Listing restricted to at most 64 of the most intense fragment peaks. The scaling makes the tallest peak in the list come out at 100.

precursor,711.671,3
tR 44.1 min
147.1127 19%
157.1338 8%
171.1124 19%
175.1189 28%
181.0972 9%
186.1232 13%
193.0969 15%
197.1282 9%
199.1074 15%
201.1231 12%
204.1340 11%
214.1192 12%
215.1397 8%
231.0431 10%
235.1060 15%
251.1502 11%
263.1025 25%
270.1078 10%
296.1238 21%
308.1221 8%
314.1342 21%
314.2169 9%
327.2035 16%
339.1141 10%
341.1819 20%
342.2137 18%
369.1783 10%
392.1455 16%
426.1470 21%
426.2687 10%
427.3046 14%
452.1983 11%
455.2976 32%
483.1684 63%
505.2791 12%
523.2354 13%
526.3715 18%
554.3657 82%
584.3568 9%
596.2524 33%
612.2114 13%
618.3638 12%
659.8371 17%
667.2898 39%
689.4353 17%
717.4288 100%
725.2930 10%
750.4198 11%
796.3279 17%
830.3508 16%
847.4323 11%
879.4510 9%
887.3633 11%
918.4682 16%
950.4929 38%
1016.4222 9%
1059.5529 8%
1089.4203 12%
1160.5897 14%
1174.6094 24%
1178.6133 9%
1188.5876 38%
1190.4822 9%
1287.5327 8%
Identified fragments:
y1+	147.1127
b2+	186.1232
GGV internal	214.1192
PTD-H2O internal	296.1238
SGY internal	308.1221
PTD internal	314.1342
a4+	314.2169
GGVI internal	327.2035
b4+	342.2137
a5+	427.3046
b5+	455.2976
a6+	526.3715
b6+	554.3657
y3+	612.2114
a7+	689.4353
b7+	717.4288
y4+	725.2930
y5+	796.3279
y7+	1016.4222
b12+	1174.6094
First choice: KGGVIVYPTDSGYALGC[Glutathione]K [fairly high, 85%]; alternatively other [very low, 15%]
Modified residues: glutathionylation on C17 | Formula: C92H145N23O31S2 | Theoretical neutral mass: 2131.9918 Da | Cleavages seen: 11 of 17 | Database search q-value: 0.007 | Protein match: Uncharacterized protein YciO (yciO, P0AFR4) | Protein positions: 26-43 | Protein's organism: Escherichia coli | Observed mass: 2131.991 Da | Stretches of unproven order: K1-G2, G3-V4, P8-S11, G16-C17

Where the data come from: Sample source (organism): Escherichia coli. enzyme=trypsin. Acquisition: HCD on Q Exactive.